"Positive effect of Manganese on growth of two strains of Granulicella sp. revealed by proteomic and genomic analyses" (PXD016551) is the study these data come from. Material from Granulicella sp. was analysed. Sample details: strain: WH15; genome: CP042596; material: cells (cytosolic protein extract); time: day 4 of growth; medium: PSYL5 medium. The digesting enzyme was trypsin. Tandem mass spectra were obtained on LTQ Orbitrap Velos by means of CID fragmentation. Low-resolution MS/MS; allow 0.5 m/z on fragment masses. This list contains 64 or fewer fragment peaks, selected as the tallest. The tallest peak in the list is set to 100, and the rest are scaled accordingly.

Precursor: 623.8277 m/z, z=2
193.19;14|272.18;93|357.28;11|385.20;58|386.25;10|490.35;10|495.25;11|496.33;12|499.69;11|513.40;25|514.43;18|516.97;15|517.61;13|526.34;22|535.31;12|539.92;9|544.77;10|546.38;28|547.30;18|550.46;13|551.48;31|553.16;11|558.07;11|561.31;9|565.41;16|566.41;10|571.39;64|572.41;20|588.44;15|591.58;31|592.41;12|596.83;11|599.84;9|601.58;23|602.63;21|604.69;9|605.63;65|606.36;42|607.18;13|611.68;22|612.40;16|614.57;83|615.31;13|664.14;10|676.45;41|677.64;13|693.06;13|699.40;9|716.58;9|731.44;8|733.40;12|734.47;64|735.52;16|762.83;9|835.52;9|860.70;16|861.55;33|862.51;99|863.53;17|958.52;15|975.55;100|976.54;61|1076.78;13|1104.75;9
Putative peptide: AAELQYGEIPR [99%]
Mods: none
Chemical formula: C55H87N15O18
Precursor mass error: +4.4 ppm
Matched intensity: 54%
From protein: Chaperone protein ClpB (clpB, A0A4Q0T7F5)
Residues whose order the peaks leave open: E8-R11
What each peak is:
| m/z | ion |
|---|---|
| 571.39 | y5 |
| 734.47 | y6 |
| 862.51 | y7 |
| 975.55 | y8 |
| 1104.75 | y9 |
| 588.44 | y10^2 |
| 513.40 | b5 |
| 676.45 | b6 |
| 733.40 | b7 |
| 495.25 | b5-H2O |
| 357.28 | a4 |
| 272.18 | y2 or b3 |
| 385.20 | b4 or y3 |
| 496.33 | b5-NH3 or y4-H2O |
| 958.52 | b9-NH3 or y8-NH3 |
| 614.57 | precursor-H2O^2 |
| 572.41 | y5 isotope |
| 677.64 | b6 isotope |
| 735.52 | y6 isotope |
| 863.53 | y7 isotope |
| 976.54 | y8 isotope |